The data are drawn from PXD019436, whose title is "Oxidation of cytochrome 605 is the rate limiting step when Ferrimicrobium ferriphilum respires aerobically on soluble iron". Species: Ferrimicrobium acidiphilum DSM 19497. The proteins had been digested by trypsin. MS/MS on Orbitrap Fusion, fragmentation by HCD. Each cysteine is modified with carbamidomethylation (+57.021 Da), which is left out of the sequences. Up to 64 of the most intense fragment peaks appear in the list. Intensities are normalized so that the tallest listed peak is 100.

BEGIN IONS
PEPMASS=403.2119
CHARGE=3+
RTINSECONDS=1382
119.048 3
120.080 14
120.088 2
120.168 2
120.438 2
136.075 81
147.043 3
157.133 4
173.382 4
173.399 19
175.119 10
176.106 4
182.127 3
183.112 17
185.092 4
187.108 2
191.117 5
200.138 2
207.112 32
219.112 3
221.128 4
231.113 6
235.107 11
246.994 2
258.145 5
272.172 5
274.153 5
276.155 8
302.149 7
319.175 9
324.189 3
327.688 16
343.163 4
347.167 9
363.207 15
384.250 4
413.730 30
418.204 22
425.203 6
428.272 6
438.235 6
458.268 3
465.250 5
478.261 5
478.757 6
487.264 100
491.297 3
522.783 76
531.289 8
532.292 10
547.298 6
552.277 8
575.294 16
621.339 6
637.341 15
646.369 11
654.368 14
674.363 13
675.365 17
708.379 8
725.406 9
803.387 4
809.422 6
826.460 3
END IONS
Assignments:
ion	m/z
y1 +R	175.119
y2 +P	272.172
y3 +R	428.272
y5 +PE	654.368
y5²⁺	327.688
y6 +A	725.406
y6²⁺	363.207
y7 +T	826.460
y7²⁺	413.730
y7³⁺	276.155
y8²⁺ +F	487.264
y9²⁺ +A	522.783
b2 +YA	235.107
y5-NH3	637.341
y5-NH3²⁺	319.175
y6-NH3	708.379
y7-NH3	809.422
y8-H2O²⁺	478.261
a2	207.112
internal AF-CO	191.117
internal AF	219.112
Imm-F	120.080
Imm-Y	136.075
Peptide: YAFTAPERPR (confidence 99%)
Modifications: none
Precursor mass error: -0.6 ppm
Bonds covered: 8 of 9
From protein: Tyrosine-protein phosphatase (iphP3, A0A0D8FRM9)
Protein positions: 244-253